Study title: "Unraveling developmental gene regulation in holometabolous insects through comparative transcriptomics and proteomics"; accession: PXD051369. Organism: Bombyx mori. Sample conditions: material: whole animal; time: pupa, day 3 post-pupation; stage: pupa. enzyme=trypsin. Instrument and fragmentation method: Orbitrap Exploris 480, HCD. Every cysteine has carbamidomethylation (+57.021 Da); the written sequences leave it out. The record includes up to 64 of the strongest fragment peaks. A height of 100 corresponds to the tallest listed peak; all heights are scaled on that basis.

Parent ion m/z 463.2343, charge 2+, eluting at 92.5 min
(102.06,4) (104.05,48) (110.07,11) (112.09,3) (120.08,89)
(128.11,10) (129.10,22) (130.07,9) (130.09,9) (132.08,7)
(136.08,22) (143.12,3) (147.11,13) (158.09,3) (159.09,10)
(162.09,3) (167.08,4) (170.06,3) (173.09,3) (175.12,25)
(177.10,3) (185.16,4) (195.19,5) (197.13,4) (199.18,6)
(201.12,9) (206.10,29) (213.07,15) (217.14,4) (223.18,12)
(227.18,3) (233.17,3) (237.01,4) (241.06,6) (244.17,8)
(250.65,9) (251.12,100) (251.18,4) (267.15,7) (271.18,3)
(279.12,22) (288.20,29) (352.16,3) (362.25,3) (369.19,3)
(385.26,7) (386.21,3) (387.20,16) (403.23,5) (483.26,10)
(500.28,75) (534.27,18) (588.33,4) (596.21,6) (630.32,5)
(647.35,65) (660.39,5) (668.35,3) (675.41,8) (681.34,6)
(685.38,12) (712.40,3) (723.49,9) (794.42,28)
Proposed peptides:
  MFFPDRL, 0.99
Elemental formula: C44H64N10O10S
Theoretical neutral mass: 924.4528 Da
Error: +1.4 ppm
Bond coverage: 5 of 6
From protein: Deoxyribonuclease TATDN1 (A0A8R2HUC3)
Species: Bombyx mori
Residues whose order the peaks leave open: R6-L7
Peak identities: Imm-M 104.05; Imm-R-NH3 112.09; Imm-F 120.08; y4++ 250.65; a2 251.12; y2-NH3 271.18; b2 279.12; y2 288.20; internal PDR 369.19; y3-NH3 386.21; y3 403.23; y4-NH3 483.26; y4 500.28; y5-NH3 630.32; y5 647.35; y6 794.42